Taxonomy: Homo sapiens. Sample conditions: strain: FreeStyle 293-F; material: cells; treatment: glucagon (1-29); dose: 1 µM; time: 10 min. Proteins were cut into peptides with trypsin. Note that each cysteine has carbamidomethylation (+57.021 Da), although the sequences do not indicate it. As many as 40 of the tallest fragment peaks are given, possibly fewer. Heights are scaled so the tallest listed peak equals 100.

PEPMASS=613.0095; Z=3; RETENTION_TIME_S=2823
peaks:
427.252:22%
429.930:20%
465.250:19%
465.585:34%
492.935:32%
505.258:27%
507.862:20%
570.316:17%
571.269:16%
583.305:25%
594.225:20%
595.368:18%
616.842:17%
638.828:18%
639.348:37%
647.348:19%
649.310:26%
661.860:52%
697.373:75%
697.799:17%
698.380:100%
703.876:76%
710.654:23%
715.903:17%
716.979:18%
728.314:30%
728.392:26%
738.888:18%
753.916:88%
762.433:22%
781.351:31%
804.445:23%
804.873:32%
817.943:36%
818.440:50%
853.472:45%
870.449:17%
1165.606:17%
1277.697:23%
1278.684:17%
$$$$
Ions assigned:
y(8): 870.449
y(10)(2+): 570.316
y(15)(2+): 804.445
b(7): 698.380
b(12)(2+): 661.860
b(13)(2+): 697.373
b(14)(2+): 753.916
b(15)(2+): 817.943
b(16)(2+): 853.472
y(4)-NH3: 427.252
y(12)-NH3(2+): 647.348
b(15)(2+)+i: 818.440
Proposed peptide: TKPVTGNLRPEEALQAL
Chance of being right: 99%
Also possible: -
Modifications: none; Elemental formula: C80H137N23O26; Matched intensity: 44%; Backbone bonds with an ion: 8 of 16; Precursor neutral mass: 1836.007 Da; Residues whose order the peaks leave open: T1-K2, P3-N7, L8-R9, P10-E12